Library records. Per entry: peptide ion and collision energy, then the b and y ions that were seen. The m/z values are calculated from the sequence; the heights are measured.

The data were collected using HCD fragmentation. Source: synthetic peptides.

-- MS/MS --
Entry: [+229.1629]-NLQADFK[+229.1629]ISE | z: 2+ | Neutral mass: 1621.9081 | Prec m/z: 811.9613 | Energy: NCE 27
| mz | Relative intensity | ion |
| --- | --- | --- |
| 771.420 | 100.0 | b(5) |
| 694.919 | 95.0 | b(8)²⁺ |
| 852.503 | 94.0 | y(5) |
| 738.435 | 75.0 | b(9)²⁺ |
| 638.377 | 49.0 | b(7)²⁺ |
| 1038.567 | 36.0 | y(7) |
| 1166.625 | 35.0 | y(8) |
| 344.213 | 32.0 | b(1) |
| 585.356 | 30.0 | b(3) |
| 1279.710 | 28.0 | y(9) |
| 457.297 | 23.0 | b(2) |
| 967.530 | 20.0 | y(6) |
| 656.393 | 13.0 | b(4) |
| 918.488 | 10.0 | b(6) |

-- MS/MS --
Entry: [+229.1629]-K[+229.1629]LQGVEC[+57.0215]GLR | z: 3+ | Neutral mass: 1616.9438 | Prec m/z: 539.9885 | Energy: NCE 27
| mz | Relative intensity | ion |
| --- | --- | --- |
| 665.881 | 100.0 | b(8)²⁺ |
| 557.355 | 80.0 | b(6)²⁺ |
| 722.423 | 60.0 | b(9)²⁺ |
| 414.789 | 56.0 | b(3)²⁺ |
| 175.119 | 53.0 | y(1) |
| 505.255 | 34.0 | y(4) |
| 492.834 | 29.0 | b(5)²⁺ |
| 294.218 | 25.0 | b(1)²⁺ |
| 790.388 | 25.0 | y(7) |
| 350.760 | 23.0 | b(2)²⁺ |
| 637.371 | 21.0 | b(7)²⁺ |
| 443.300 | 13.0 | b(4)²⁺ |
| 634.298 | 10.0 | y(5) |
| 1031.530 | 10.0 | y(9) |
| 918.446 | 9.0 | y(8) |
| 288.203 | 7.0 | y(2) |

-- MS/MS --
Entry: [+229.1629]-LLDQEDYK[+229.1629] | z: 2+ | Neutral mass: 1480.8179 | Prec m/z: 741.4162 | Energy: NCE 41
| mz | Relative intensity | ion |
| --- | --- | --- |
| 343.254 | 100.0 | b(1) |
| 571.365 | 91.0 | b(3) |
| 539.339 | 74.0 | y(2) |
| 376.276 | 42.0 | y(1) |
| 943.493 | 32.0 | b(6) |
| 456.338 | 28.0 | b(2) |
| 654.366 | 21.0 | y(3) |
| 699.424 | 16.0 | b(4) |
| 911.467 | 10.0 | y(5) |
| 1139.578 | 10.0 | y(7) |
| 783.409 | 9.0 | y(4) |
| 828.466 | 8.0 | b(5) |
| 1026.494 | 7.0 | y(6) |

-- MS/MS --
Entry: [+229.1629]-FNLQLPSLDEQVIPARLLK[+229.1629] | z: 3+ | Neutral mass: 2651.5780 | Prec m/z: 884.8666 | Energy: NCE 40
| mz | Relative intensity | ion |
| --- | --- | --- |
| 732.424 | 100.0 | b(4) |
| 845.508 | 62.0 | b(5) |
| 491.282 | 54.0 | b(2) |
| 926.635 | 45.0 | y(6) |
| 904.546 | 43.0 | y(14)²⁺ |
| 604.366 | 34.0 | b(3) |
| 376.276 | 29.0 | y(1) |
| 698.448 | 29.0 | y(10)²⁺ |
| 377.239 | 27.0 | b(1) |
| 1808.084 | 18.0 | y(14) |
| 1039.719 | 15.0 | y(7) |
| 489.360 | 14.0 | y(2) |
| 463.821 | 13.0 | y(6)²⁺ |
| 1395.889 | 13.0 | y(10) |
| 602.444 | 11.0 | y(3) |
| 1257.704 | 11.0 | b(9) |
| 633.927 | 10.0 | y(9)²⁺ |
| 1138.787 | 10.0 | y(8) |
| 1029.593 | 9.0 | b(7) |
| 961.088 | 8.0 | y(15)²⁺ |
| 1266.846 | 7.0 | y(9) |
| 1386.747 | 7.0 | b(10) |
| 1510.915 | 7.0 | y(11) |
| 856.019 | 6.0 | y(13)²⁺ |
| 520.363 | 4.0 | y(7)²⁺ |
| 755.961 | 4.0 | y(11)²⁺ |
| 1142.677 | 4.0 | b(8) |
| 1514.805 | 4.0 | b(11) |
| 1711.031 | 4.0 | y(13) |
| 569.897 | 3.0 | y(8)²⁺ |
| 1025.117 | 3.0 | y(16)²⁺ |
| 1081.659 | 3.0 | y(17)²⁺ |
| 1613.874 | 3.0 | b(12) |
| 379.776 | 2.0 | y(4)²⁺ |
| 758.545 | 2.0 | y(4) |
| 942.561 | 2.0 | b(6) |

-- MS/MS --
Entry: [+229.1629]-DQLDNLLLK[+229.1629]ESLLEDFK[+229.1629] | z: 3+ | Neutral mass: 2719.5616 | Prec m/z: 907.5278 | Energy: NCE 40
| mz | Relative intensity | ion |
| --- | --- | --- |
| 345.197 | 100.0 | b(1) |
| 523.344 | 48.5 | y(2) |
| 376.276 | 28.3 | y(1) |
| 701.367 | 23.2 | b(4) |
| 815.410 | 20.2 | b(5) |
| 928.494 | 19.2 | b(6) |
| 1041.578 | 15.1 | b(7) |
| 767.414 | 13.1 | y(4) |
| 473.256 | 12.1 | b(2) |
| 638.371 | 12.1 | y(3) |
| 1209.656 | 12.1 | y(8) |
| 880.498 | 11.1 | y(5) |
| 1080.614 | 11.1 | y(7) |
| 756.464 | 8.1 | b(9)²⁺ |
| 864.501 | 8.1 | b(11)²⁺ |
| 1154.662 | 8.1 | b(8) |
| 820.985 | 7.1 | b(10)²⁺ |
| 993.582 | 7.1 | y(6) |
| 1010.608 | 6.1 | y(13)²⁺ |
| 840.503 | 5.1 | y(10)²⁺ |
| 897.045 | 5.1 | y(11)²⁺ |
| 1099.620 | 5.1 | b(15)²⁺ |
| 586.340 | 4.0 | b(3) |
| 783.961 | 4.0 | y(9)²⁺ |
| 921.043 | 4.0 | b(12)²⁺ |
| 1188.693 | 4.0 | y(16)²⁺ |
| 1068.122 | 3.0 | y(14)²⁺ |
| 953.587 | 2.0 | y(12)²⁺ |
| 977.585 | 2.0 | b(13)²⁺ |
| 1124.664 | 2.0 | y(15)²⁺ |

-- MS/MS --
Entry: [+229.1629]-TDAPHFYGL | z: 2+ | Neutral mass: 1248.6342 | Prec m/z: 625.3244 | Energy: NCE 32
| mz | Relative intensity | ion |
| --- | --- | --- |
| 376.200 | 100.0 | b(5)²⁺ |
| 449.735 | 39.0 | b(6)²⁺ |
| 517.282 | 27.0 | b(3) |
| 751.394 | 16.0 | b(5) |
| 614.335 | 15.0 | b(4) |
| 531.266 | 11.0 | b(7)²⁺ |
| 559.777 | 10.0 | b(8)²⁺ |
| 446.245 | 8.0 | b(2) |
| 352.187 | 3.0 | y(3) |
| 898.462 | 2.0 | b(6) |
| 189.123 | 1.0 | y(2) |
| 499.255 | 1.0 | y(4) |
| 636.314 | 1.0 | y(5) |
| 733.367 | 1.0 | y(6) |